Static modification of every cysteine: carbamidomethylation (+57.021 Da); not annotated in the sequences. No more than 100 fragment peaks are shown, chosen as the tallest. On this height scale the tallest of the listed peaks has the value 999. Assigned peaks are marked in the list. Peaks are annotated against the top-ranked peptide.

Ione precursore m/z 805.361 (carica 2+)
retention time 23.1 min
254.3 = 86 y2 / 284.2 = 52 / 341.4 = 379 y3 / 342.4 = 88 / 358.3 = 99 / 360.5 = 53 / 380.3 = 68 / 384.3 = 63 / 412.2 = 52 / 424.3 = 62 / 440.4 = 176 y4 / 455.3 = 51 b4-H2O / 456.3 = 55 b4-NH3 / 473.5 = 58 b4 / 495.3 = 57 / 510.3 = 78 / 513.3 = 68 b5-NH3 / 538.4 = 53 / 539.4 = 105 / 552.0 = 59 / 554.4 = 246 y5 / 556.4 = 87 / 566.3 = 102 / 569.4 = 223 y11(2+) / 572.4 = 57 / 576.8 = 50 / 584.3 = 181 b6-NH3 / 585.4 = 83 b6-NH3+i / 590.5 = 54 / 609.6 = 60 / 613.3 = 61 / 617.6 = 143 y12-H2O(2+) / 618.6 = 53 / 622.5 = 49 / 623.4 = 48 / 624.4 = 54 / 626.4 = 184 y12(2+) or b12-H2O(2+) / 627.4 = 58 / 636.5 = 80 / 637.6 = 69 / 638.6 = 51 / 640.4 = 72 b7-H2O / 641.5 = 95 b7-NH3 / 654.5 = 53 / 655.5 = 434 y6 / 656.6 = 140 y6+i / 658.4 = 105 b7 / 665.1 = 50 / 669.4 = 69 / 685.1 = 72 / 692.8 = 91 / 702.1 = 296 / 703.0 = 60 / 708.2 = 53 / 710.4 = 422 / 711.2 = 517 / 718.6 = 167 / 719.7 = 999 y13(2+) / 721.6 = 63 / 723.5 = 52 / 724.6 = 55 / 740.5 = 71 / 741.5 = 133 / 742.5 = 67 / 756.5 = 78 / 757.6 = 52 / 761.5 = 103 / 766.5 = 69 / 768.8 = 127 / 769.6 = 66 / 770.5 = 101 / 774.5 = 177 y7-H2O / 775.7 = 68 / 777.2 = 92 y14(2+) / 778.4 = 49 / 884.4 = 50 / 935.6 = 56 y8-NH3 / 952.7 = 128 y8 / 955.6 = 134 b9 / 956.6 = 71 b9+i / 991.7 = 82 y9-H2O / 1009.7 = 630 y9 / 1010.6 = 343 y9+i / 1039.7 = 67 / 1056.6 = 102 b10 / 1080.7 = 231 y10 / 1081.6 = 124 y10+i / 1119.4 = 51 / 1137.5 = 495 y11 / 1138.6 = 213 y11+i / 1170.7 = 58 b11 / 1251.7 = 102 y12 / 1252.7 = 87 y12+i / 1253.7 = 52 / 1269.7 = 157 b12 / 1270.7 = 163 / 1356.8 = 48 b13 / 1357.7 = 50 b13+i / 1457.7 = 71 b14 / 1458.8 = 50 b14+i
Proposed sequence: GDWNGAGCHTNVSTK[+6.0201] (prob. 0.99)
Modifications: a heavy SILAC label on K15
Formula: C59[13C]6H98N22O24S
Calculated monoisotopic mass: 1608.7046 Da
Share of listed intensity explained: 58%
Cleavages seen: 13 of 14
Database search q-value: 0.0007
Residues the ladder does not order: C8-H9

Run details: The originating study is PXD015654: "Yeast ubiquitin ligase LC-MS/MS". Organism(s): Saccharomyces cerevisiae. Recorded for this sample: material: cells; medium: synthetic complete medium (SILAC light/heavy); time: early logarithmic phase. Digestion of the proteins employed trypsin. Fragmentation: CID; instrument: LTQ Orbitrap Velos. Expect fragment mass errors of up to 0.5 m/z.